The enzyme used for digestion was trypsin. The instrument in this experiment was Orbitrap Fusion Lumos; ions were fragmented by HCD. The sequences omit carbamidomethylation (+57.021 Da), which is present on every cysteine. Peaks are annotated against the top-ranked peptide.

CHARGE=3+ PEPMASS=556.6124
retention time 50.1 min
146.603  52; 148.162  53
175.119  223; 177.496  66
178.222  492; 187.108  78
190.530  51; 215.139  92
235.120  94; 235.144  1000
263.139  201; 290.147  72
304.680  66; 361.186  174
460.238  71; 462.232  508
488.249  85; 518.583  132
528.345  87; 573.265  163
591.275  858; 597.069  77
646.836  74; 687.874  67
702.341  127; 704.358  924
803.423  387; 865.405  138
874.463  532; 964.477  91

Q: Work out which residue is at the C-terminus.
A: The residue is arginine (R).

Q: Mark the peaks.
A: y1 +R 175.12 | y2 +D 290.15 | y3 +A 361.19 | y4 +T 462.23 | y5 +E 591.28 | y6 +I 704.36 | y7 +V 803.42 | y8 +A 874.46 | b2 +YV 263.14 | b7 865.41 | b8 +V 964.48 | y5-H2O 573.27 | a2 235.14 | internal SSK(+114.04)A 488.25

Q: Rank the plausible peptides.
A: YVDSSK(+114.04)AVIETADR (99%)

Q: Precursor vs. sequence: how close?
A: The theoretical value, m/z 556.6127, yields a relative error of -0.5 ppm.

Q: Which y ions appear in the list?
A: y1, y2, y3, y4, y5, y6, y7 and y8.